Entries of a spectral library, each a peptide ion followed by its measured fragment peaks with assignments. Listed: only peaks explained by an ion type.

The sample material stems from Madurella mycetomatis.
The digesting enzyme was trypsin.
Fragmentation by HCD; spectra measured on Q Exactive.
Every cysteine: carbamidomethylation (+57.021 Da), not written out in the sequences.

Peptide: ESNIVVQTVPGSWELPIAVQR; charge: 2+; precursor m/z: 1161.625
175.119,5 y1
217.082,5 b2
228.134,8 internal NI
313.113,9 b3-H2O
315.167,12 internal SNI
331.125,20 b3
414.235,7 internal SNIV
444.209,12 b4
525.264,7 b5-H2O
543.279,18 b5
557.233,10 internal PGSWE
642.346,8 b6
670.322,6 internal PGSWEL
683.420,22 y6
796.505,11 y7
1352.734,100 y12
1451.788,14 y13
1552.843,15 y14
1779.974,13 y16
Reliability: almost certain, 99%

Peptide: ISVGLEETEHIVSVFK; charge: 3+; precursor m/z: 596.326
147.113,48 y1
173.128,75 a2
183.112,22 b2-H2O
201.123,100 b2
244.129,54 internal SVG
282.181,21 b3-H2O
294.181,87 y2
300.157,23 internal GLE
368.156,40 internal TEH
480.284,35 y4
561.340,24 y5-H2O
579.350,36 y5
692.429,24 y6
829.487,21 y7
1059.582,30 y9
Reliability: almost certain, 99%

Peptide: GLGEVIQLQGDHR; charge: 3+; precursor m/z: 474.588
143.118,66 a2
157.108,2 y1-H2O
158.092,3 y1-NH3
159.077,13 internal GE-CO
171.113,14 b2
175.119,29 y1
185.165,9 internal VI-CO
187.071,37 internal GE
201.123,5 internal EV-CO
213.160,3 internal VI
214.155,4 internal IQ-CO
228.134,4 b3
229.118,3 internal EV
242.150,13 internal IQ
286.140,27 internal GEV
294.168,8 y2-H2O
295.150,5 y2-NH3
298.133,2 y5-NH3 2+
300.156,2 internal LGE
312.178,100 y2
341.218,3 internal VIQ
399.225,4 internal LGEV
418.708,4 y7-NH3 2+
438.174,2 internal QGDH
438.235,3 b5-H2O
484.225,11 y4
594.276,2 y5-H2O
595.260,7 y5-NH3
612.285,21 y5
708.346,3 y6-NH3
725.369,33 y6
835.415,5 y7-H2O
836.407,13 y7-NH3
853.427,24 y7
966.511,10 y8
Reliability: almost certain, 99%